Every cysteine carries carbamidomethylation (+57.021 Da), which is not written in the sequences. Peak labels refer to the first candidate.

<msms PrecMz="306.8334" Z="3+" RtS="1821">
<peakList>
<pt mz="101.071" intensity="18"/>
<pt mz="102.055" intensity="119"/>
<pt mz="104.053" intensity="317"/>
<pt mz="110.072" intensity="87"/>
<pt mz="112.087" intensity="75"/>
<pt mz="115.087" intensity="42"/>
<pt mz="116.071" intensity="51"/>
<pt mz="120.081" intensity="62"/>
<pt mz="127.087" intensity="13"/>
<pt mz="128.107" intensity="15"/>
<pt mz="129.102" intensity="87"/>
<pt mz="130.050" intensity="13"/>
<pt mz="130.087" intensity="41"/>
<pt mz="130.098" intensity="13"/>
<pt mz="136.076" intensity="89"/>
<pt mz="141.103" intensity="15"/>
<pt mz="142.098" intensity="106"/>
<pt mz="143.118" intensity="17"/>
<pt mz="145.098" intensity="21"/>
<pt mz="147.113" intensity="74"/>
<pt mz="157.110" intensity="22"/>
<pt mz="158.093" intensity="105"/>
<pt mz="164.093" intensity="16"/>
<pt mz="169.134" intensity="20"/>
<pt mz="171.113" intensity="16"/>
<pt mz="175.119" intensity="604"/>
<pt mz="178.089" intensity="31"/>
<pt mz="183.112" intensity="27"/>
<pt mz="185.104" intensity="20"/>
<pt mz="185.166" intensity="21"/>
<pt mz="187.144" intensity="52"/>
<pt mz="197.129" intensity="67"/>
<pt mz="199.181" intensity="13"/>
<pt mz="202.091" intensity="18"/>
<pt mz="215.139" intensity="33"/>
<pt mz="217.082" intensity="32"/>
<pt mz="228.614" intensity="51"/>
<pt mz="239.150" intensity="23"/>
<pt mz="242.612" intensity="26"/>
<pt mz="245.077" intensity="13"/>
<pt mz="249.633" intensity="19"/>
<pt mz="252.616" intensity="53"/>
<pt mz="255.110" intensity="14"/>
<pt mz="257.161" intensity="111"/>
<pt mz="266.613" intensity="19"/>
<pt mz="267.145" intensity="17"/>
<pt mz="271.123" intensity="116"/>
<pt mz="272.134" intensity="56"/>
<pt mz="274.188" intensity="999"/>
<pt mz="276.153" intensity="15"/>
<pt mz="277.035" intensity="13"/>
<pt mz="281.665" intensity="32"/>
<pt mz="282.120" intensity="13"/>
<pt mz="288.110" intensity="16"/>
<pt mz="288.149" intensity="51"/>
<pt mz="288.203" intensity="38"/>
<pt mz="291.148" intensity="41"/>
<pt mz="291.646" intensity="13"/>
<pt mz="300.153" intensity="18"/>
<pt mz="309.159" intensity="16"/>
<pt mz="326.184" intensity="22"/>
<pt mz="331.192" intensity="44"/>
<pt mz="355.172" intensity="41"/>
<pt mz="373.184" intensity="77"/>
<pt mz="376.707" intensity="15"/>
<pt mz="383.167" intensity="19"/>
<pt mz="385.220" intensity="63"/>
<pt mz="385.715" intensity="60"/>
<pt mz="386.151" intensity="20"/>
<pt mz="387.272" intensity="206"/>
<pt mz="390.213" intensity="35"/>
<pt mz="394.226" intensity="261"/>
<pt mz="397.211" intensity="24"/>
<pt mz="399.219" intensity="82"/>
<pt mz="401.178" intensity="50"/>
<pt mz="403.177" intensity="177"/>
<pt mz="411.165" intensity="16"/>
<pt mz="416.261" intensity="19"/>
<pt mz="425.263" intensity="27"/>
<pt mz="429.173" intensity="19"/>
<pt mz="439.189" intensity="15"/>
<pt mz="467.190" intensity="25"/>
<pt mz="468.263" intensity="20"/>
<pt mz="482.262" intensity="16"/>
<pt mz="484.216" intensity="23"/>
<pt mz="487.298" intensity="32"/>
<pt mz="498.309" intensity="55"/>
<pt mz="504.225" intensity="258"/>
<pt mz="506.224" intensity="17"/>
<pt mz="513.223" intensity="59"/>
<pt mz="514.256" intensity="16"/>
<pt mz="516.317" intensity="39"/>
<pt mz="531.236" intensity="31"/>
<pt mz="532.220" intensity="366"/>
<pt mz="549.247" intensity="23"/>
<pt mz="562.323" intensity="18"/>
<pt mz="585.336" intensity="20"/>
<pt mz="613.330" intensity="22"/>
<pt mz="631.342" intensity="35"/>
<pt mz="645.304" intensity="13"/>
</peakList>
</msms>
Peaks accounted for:
175.119,y1 +R
274.188,y2 +V
387.272,y3 +I
516.317,y4 +E
631.342,y5 +D
394.226,y6^2+ +R
288.149,b2 +MR
403.177,b3 +D
202.091,b3^2+
532.220,b4 +E
266.613,b4^2+
645.304,b5 +I
157.110,y1-H2O
158.093,y1-NH3
257.161,y2-NH3
498.309,y4-H2O
613.330,y5-H2O
385.220,y6-H2O^2+
385.715,y6-NH3^2+
271.123,b2-NH3
386.151,b3-NH3
504.225,a4
217.082,internal-DE-CO
245.077,internal-DE
272.134,internal-RD
383.167,internal-RDE-H2O
401.178,internal-RDE
102.055,imm(E)
104.053,imm(M)
112.087,imm(R-NH3)
Call: MRDEIVR (confidence 0.99)
Protein match: SUMO-1 activating enzyme (733026, Q1HPK7); Precursor neutral mass: 917.478 Da

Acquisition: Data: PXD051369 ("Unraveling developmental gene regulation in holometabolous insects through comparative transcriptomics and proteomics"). Sampled organism(s): Bombyx mori. The sample: material: whole animal; time: pupa, day 3 post-pupation; stage: pupa. Proteolysis was carried out with trypsin. Setup: Orbitrap Exploris 480, HCD.